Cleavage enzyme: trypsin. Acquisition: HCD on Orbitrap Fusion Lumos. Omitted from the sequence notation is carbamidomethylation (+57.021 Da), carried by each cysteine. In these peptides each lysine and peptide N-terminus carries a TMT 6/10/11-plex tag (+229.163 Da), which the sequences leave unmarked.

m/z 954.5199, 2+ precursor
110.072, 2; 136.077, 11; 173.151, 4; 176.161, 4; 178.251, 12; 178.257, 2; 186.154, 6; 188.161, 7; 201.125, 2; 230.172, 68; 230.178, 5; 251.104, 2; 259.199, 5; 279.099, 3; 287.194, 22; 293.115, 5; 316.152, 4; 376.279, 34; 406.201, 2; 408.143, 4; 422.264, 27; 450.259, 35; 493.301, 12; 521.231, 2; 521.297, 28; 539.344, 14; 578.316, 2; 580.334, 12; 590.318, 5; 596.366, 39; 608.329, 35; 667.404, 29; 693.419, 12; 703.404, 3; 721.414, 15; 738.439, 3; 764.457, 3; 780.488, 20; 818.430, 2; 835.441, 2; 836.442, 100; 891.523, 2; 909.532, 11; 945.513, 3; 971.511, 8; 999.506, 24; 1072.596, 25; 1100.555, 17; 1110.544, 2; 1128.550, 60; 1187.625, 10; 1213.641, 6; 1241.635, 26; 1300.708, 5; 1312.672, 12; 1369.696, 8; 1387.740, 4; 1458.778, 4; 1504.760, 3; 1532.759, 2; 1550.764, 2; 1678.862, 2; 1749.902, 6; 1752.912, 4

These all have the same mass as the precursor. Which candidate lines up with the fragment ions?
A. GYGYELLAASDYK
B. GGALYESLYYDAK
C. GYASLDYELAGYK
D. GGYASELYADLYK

GYASLDYELAGYK, option C. Matched ions (b and y): 7 for A, 3 for B, 23 for C and 6 for D.

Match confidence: 0.99
Peak labels: [(376.279, "y1"), (539.344, "y2"), (596.366, "y3"), (667.404, "y4"), (780.488, "y5"), (909.532, "y6"), (1072.596, "y7"), (1187.625, "y8"), (1300.708, "y9"), (1387.740, "y10"), (1458.778, "y11"), (287.194, "b1"), (450.259, "b2"), (521.297, "b3"), (608.329, "b4"), (721.414, "b5"), (836.442, "b6"), (999.506, "b7"), (1128.550, "b8"), (1241.635, "b9"), (1312.672, "b10"), (1369.696, "b11"), (1532.759, "b12"), (891.523, "y6-18"), (590.318, "b4-18"), (703.404, "b5-18"), (818.430, "b6-18"), (1110.544, "b8-18"), (259.199, "a1"), (422.264, "a2"), (493.301, "a3"), (580.334, "a4"), (693.419, "a5"), (971.511, "a7"), (1100.555, "a8"), (1213.641, "a9"), (1504.760, "a12"), (945.513, "p-18(2+)"), (201.125, "SL internal"), (251.104, "DY-28 internal"), (279.099, "DY internal"), (293.115, "YE internal"), (316.152, "SLD internal"), (406.201, "YEL internal"), (408.143, "DYE internal"), (521.231, "LDYE internal"), (136.077, "imm. Y"), (230.172, "tag ion")]